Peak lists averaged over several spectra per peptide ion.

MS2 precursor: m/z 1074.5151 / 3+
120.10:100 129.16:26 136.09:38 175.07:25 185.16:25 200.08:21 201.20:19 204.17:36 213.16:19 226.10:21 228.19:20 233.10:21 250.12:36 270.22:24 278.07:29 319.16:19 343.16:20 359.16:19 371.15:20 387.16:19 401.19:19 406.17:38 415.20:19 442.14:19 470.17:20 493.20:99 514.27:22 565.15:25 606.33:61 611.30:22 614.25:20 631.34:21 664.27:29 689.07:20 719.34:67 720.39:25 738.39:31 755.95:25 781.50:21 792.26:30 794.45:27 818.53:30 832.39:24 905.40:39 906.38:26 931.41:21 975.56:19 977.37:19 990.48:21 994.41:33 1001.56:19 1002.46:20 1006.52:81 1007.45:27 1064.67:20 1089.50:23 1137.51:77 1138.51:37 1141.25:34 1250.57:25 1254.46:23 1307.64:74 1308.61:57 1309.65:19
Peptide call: NYDGDVQSDFLAQGFGSLGLMTSVLLSSDGK
Certainty: 99%
Next best: none in contention
Chemical formula: C140H217N35O50S | Theoretical neutral mass: 3220.5234 Da | Explained intensity: 60% | Bond coverage: 19 of 30 | Order not fixed by the main ion series: N1-Y2, D3-D5, S8-D9, F10-L11, A12-G14, F15-L18, G30-K31
Assignments:
mz,ion
204.17,y2
319.16,y3
406.17,y4
493.20,y5
606.33,y6
719.34,y7
818.53,y8
905.40,y9
1006.52,y10
1137.51,y11
1250.57,y12
1307.64,y13
278.07,b2
565.15,b5
664.27,b6
792.26,b7
994.41,b9
1254.46,b11
755.95,b14²⁺
129.16,y1-H2O
975.56,y20-H2O²⁺
250.12,a2
977.37,b9-NH3 or b19-H2O²⁺
120.10,immonium F
136.09,immonium Y
720.39,y7 iso1
906.38,y9 iso1
1007.45,y10 iso1
1138.51,y11 iso1

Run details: Species: Zea mays. Fragment ions were generated by HCD. Fragment tolerance: 0.5 m/z.